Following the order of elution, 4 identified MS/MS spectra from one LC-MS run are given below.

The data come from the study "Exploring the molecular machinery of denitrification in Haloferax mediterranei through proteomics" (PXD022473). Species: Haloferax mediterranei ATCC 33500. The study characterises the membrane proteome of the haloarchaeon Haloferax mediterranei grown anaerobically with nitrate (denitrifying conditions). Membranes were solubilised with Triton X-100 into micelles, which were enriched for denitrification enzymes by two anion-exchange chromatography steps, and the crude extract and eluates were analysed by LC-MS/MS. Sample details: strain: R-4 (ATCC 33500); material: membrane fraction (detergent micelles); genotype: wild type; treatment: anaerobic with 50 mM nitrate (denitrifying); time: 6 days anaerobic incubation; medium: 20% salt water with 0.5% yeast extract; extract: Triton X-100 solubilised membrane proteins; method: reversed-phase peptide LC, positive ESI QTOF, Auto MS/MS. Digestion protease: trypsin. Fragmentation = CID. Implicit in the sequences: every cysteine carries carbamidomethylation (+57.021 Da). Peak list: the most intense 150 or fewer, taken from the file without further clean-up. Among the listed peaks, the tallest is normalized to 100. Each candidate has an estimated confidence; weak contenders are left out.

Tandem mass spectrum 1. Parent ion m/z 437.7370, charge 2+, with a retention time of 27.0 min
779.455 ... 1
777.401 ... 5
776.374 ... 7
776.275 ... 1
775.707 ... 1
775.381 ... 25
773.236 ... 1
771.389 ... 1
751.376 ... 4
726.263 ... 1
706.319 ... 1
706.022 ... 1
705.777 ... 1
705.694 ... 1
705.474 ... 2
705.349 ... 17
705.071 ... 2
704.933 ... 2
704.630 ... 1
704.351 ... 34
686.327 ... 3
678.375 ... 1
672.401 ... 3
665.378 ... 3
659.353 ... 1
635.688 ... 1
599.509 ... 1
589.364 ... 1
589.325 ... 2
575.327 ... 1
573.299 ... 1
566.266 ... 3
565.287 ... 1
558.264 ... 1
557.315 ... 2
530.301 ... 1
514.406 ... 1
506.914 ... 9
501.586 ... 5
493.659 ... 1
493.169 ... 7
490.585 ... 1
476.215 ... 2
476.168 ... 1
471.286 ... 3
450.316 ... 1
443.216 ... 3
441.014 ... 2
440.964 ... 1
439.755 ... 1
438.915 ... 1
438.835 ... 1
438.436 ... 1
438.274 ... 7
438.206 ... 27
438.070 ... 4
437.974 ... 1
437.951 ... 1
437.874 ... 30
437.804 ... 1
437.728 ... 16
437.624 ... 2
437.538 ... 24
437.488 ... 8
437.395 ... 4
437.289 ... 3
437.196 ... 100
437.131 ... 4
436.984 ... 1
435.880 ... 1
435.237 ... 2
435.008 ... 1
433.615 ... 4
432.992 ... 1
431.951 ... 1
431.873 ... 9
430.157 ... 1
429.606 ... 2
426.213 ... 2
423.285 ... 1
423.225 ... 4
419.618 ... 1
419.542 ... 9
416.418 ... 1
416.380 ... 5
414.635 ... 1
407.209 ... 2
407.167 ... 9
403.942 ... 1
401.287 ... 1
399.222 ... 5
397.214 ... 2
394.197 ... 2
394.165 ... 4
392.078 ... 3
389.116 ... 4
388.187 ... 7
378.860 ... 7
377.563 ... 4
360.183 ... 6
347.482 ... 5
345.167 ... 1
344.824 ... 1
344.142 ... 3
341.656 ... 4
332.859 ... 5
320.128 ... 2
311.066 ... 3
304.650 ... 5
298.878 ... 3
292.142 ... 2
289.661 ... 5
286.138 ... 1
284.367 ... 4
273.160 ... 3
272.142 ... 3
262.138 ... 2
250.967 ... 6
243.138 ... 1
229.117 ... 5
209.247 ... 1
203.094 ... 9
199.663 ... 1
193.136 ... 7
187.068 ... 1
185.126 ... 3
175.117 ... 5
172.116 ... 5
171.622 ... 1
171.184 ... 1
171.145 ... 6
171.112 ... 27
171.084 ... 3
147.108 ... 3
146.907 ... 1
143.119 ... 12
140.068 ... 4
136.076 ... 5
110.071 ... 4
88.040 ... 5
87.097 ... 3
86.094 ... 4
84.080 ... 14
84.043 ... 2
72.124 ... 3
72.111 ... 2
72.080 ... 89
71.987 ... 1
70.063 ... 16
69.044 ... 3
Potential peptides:
1) VADLDVDK (0.85)
Modifications: none
Bond coverage: 5 of 7
Organism: Haloferax mediterranei
Observed mass: 873.459 Da
Stretches of unproven order: D5-V6, D7-K8
Assignments: 262.138 [y2], 589.325 [y5], 704.351 [y6], 775.381 [y7], 388.187 [y7++], 171.112 [b2], 286.138 [b3], 399.222 [b4], 686.327 [y6-H2O], 143.119 [a2], 437.728 [p++], 344.142 [int DLD], 72.080 [immonium V], 84.080 [immonium K-NH3], 86.094 [immonium L/I], 88.040 [immonium D]

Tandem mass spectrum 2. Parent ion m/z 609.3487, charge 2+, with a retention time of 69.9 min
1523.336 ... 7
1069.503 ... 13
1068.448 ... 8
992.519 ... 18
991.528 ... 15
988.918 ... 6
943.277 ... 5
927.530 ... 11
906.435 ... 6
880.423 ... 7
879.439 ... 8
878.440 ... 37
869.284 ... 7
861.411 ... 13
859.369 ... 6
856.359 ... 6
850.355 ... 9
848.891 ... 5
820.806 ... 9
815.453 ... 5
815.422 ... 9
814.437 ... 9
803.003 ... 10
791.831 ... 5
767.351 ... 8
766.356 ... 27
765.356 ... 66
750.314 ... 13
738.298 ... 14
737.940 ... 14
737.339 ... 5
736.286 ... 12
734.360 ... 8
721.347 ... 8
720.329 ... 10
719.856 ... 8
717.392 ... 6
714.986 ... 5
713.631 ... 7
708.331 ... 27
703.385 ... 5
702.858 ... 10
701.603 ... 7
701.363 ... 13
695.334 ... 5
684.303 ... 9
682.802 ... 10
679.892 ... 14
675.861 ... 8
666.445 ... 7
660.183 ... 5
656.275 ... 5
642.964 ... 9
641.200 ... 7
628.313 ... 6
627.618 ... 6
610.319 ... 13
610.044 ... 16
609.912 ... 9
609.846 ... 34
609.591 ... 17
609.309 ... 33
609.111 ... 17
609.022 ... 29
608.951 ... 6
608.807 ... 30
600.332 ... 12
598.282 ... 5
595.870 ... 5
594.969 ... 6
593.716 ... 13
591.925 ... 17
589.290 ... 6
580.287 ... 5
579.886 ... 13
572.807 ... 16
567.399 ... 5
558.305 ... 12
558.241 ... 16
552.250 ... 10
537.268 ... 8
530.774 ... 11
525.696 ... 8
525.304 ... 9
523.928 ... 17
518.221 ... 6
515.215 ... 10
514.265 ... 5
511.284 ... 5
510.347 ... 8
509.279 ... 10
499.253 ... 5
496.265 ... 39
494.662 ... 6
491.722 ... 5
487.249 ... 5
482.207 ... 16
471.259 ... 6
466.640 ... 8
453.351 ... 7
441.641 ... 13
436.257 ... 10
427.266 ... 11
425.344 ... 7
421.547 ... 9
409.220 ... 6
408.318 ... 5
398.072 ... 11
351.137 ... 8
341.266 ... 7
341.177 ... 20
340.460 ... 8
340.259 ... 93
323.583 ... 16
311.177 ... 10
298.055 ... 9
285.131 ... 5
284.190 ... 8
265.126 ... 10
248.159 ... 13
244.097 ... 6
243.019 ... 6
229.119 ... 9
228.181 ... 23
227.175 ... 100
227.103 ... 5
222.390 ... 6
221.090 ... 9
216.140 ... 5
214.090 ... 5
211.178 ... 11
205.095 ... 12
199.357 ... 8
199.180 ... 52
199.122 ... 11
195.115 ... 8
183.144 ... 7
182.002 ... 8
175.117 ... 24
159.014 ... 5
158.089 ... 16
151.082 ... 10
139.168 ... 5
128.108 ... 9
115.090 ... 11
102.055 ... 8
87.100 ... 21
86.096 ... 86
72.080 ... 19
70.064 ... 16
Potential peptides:
1) LLLLGGVEM[+15.9949]TR (0.99)
Modifications: oxidation on M9
Bond coverage: 6 of 10
Organism: Haloferax mediterranei
Observed mass: 1216.683 Da
Stretches of unproven order: G6-V7, E8-T10
Assignments: 175.117 [y1], 552.250 [y4], 708.331 [y6], 765.356 [y7], 878.440 [y8], 991.528 [y9], 496.265 [y9++], 227.175 [b2], 340.259 [b3], 453.351 [b4], 666.445 [b7], 158.089 [y1-NH3], 814.437 [y8-CH4SO], 861.411 [y8-NH3], 927.530 [y9-CH4SO], 199.180 [a2], 600.332 [p-H2O++], 229.119 [int VE], 72.080 [immonium V], 86.096 [immonium L/I], 102.055 [immonium E], 87.100 [immonium L/I M+1], 341.266 [b3 M+1], 766.356 [y7 M+1], 879.439 [y8 M+1]

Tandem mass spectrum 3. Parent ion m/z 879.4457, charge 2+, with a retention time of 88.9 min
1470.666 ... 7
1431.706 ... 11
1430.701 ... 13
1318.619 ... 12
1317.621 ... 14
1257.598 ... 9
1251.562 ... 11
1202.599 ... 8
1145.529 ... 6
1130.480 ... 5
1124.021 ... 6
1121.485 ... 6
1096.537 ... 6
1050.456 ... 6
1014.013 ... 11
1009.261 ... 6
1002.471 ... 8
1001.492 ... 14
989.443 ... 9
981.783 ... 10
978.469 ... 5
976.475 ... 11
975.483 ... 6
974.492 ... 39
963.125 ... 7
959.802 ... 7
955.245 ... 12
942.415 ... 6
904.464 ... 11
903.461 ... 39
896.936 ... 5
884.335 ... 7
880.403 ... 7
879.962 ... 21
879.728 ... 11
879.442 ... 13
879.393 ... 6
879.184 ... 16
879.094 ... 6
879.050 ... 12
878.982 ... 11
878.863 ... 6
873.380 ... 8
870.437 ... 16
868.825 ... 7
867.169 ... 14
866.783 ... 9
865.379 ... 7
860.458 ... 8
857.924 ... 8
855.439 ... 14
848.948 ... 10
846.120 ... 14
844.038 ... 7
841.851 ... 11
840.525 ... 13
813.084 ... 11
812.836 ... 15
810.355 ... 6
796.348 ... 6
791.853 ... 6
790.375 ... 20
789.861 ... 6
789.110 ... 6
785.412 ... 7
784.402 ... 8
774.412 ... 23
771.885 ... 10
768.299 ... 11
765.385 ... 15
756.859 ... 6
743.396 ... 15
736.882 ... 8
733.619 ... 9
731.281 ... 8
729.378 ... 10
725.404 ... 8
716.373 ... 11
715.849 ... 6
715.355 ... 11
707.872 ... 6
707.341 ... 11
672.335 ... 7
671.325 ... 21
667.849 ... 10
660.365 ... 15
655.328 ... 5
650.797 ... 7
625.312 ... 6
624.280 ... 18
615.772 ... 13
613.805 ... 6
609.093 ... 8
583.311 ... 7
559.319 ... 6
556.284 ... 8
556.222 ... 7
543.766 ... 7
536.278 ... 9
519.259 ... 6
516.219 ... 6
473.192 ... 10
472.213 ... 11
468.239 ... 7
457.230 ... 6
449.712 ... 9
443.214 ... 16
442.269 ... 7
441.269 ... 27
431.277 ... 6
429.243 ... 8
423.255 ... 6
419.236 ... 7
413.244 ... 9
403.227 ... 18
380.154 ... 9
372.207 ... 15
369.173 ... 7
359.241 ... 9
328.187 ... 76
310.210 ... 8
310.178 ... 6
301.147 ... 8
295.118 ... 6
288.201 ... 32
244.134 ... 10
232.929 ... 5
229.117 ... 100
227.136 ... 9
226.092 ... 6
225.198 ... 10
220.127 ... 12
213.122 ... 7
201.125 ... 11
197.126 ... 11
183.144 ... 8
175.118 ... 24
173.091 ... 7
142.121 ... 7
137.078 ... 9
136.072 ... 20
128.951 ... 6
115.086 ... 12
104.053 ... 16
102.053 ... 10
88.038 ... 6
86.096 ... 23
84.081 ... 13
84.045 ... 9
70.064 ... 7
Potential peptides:
1) DLVLDDIAENTGVDLR (0.99)
Modifications: none
Bond coverage: 13 of 15
Organism: Haloferax mediterranei
Observed mass: 1756.877 Da
Stretches of unproven order: D1-L2, G12-V13
Assignments: 175.118 [y1], 288.201 [y2], 403.227 [y3], 559.319 [y5], 660.365 [y6], 774.412 [y7], 903.461 [y8], 974.492 [y9], 1202.599 [y11], 1317.621 [y12], 1430.701 [y13], 765.385 [y14++], 229.117 [b2], 328.187 [b3], 441.269 [b4], 671.325 [b6], 784.402 [b7], 855.439 [b8], 1470.666 [b14], 443.214 [y8-H2O++], 650.797 [y12-NH3++], 707.341 [y13-NH3++], 310.178 [b3-H2O], 423.255 [b4-H2O], 88.038 [a1], 201.125 [a2], 870.437 [p-H2O++], 879.442 [p++], 457.230 [int LDDI], 84.045 [immonium E-H2O], 86.096 [immonium L/I], 102.053 [immonium E], 442.269 [b4 M+1], 672.335 [b6 M+1], 785.412 [b7 M+1], 904.464 [y8 M+1], 1318.619 [y12 M+1], 1431.706 [y13 M+1]

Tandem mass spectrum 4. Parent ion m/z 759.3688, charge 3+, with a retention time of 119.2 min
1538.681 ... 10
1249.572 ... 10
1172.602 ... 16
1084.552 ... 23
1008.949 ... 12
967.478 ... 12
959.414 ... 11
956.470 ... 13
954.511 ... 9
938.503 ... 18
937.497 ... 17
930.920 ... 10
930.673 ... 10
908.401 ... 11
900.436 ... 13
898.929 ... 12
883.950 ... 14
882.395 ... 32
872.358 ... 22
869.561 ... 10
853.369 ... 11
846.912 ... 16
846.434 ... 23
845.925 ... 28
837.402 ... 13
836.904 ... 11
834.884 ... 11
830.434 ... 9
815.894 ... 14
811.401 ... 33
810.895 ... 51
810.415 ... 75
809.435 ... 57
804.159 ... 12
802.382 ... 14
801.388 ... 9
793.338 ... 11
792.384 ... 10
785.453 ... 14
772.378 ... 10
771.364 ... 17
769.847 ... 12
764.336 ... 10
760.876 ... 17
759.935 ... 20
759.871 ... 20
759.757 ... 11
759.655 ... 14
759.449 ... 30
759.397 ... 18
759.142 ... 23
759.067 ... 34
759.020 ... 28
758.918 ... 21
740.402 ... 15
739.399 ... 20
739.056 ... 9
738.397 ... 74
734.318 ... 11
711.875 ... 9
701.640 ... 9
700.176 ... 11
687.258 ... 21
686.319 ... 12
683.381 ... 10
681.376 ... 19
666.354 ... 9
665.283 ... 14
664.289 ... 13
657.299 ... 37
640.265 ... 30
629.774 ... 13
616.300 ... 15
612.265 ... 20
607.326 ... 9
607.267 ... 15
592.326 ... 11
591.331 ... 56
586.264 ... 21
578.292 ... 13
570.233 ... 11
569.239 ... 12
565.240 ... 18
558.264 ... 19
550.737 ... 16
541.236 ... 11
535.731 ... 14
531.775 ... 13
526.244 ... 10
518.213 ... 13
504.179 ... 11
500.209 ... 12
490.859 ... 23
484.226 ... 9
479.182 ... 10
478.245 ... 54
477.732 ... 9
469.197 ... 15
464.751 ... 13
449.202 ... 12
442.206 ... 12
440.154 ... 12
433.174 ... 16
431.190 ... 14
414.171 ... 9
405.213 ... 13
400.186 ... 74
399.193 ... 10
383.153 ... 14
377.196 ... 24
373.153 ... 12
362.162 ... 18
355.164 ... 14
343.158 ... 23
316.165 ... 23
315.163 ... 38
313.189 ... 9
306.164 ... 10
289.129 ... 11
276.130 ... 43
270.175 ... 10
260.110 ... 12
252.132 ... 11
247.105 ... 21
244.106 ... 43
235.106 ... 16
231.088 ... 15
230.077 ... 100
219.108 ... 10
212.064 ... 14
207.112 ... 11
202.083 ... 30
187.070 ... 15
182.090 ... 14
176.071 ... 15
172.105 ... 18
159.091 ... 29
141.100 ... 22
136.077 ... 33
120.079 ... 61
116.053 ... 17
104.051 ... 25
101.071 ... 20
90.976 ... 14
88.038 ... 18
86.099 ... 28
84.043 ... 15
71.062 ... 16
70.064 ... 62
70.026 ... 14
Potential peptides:
1) DNIGWAPTYSSFQAFITAMR (0.99)
Modifications: none
Bond coverage: 13 of 19
Organism: Haloferax mediterranei
Observed mass: 2275.085 Da
Stretches of unproven order: D1-N2, P7-S11, M19-R20
Assignments: 306.164 [y2], 377.196 [y3], 478.245 [y4], 591.331 [y5], 738.397 [y6], 809.435 [y7], 405.213 [y7++], 937.497 [y8], 1084.552 [y9], 845.925 [y15++], 967.478 [y17++], 230.077 [b2], 343.158 [b3], 400.186 [b4], 586.264 [b5], 657.299 [b6], 1538.681 [b14], 289.129 [y2-NH3], 801.388 [y14-H2O++], 836.904 [y15-H2O++], 212.064 [b2-H2O], 383.153 [b4-NH3], 569.239 [b5-NH3], 640.265 [b6-NH3], 837.402 [b8-H2O], 88.038 [a1], 202.083 [a2], 315.163 [a3], 558.264 [a5], 207.112 [int SF-CO], 235.106 [int SF], 244.106 [int GW], 449.202 [int PTYS], 70.064 [immonium P], 86.099 [immonium L/I], 101.071 [immonium Q], 104.051 [immonium M], 120.079 [immonium F], 136.077 [immonium Y], 159.091 [immonium W], 739.399 [y6 M+1], 740.402 [y6 M+2], 846.434 [y15++ M+1], 938.503 [y8 M+1]